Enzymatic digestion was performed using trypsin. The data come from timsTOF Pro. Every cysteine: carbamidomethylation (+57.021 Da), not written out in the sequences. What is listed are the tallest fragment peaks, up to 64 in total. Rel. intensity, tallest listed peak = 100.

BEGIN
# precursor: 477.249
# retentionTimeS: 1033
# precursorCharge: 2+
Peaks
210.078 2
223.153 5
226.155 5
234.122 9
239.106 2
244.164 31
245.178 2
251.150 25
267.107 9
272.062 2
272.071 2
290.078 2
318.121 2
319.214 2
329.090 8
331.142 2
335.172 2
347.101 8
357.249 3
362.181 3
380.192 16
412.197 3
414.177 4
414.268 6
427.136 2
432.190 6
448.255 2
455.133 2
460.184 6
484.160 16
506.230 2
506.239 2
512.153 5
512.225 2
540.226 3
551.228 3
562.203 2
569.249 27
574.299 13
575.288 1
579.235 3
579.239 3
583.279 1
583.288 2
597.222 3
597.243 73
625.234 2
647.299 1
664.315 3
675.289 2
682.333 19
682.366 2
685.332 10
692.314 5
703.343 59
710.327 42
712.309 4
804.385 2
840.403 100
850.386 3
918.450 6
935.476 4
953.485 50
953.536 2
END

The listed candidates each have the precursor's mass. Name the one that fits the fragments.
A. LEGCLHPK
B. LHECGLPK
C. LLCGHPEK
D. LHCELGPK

Answer B: LHECGLPK. Matches (b and y ions) = 4 for A, 11 for B, 1 for C and 7 for D.

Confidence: 99%
Matched peaks: 223.153: a2+; 226.155: y2-H2O+; 244.164: y2+; 251.150: b2+; 267.107: internal HE; 272.071: internal EC-H2O; 290.078: internal EC; 329.090: internal ECG-H2O; 331.142: internal CGL; 347.101: internal ECG; 357.249: y3+; 362.181: b3-H2O+; 380.192: b3+; 414.268: y4+; 427.136: internal HEC; 460.184: internal ECGL; 484.160: internal HECG; 512.225: a4+; 540.226: b4+; 569.249: a5+; 574.299: y5+; 579.235: b5-H2O+; 597.243: b5+; 682.333: a6+; 685.332: y6-H2O+; 692.314: b6-H2O+; 703.343: y6+; 710.327: b6+; 840.403: y7+; 953.485: precursor+